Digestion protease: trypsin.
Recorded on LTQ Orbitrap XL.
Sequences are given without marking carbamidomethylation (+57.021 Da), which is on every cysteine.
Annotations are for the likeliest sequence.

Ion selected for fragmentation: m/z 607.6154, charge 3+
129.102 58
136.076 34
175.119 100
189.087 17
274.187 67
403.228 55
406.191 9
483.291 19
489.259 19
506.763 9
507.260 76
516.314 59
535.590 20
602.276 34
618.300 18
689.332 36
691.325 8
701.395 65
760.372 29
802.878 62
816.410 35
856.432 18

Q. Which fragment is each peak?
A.
imm. Y: 136.08
y1: 175.12
a2: 189.09
b7++: 406.19
y3: 489.26
y13+++: 535.59
b11++: 602.28
y4: 618.30
y5: 689.33
y6: 760.37
y13++: 802.88

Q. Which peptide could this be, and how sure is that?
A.
#1 DTSHVRDYSAAEWQR: confident